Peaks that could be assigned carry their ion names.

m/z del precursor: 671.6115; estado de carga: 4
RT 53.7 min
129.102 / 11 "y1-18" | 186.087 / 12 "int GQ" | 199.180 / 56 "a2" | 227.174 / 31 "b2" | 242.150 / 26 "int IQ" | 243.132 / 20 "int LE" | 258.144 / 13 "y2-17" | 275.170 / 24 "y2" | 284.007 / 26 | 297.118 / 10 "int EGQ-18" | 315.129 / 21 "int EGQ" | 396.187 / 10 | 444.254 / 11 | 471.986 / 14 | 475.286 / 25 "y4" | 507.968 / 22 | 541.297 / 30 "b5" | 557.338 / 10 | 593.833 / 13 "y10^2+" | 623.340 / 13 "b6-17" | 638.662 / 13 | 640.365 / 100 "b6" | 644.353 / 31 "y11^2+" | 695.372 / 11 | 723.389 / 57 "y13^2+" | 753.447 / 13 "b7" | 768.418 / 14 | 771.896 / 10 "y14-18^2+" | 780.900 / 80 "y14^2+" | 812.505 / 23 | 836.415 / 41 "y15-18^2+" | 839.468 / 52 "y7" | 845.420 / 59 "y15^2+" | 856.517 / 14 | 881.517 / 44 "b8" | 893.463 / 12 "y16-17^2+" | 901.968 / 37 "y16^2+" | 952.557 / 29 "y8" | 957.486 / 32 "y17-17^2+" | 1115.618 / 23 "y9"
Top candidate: LLEGQVIQLEDGTTAYIHQVTVQK (confident, 99%)
PTMs: none | Monoisotopic mass: 2682.4228 Da | Mass error: -2.2 ppm | Share of listed intensity explained: 85% | From protein: Zinc finger protein 76 (ZNF76, P36508) | Residues: 28-51 | Taxon: Homo sapiens | Measured neutral mass: 2682.417 Da | Residues whose order the peaks leave open: E3-Q5, G12-T13, H18-V20, T21-V22, Q23-K24

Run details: The sample under study is from Homo sapiens. enzyme=trypsin. Fragmentation | HCD.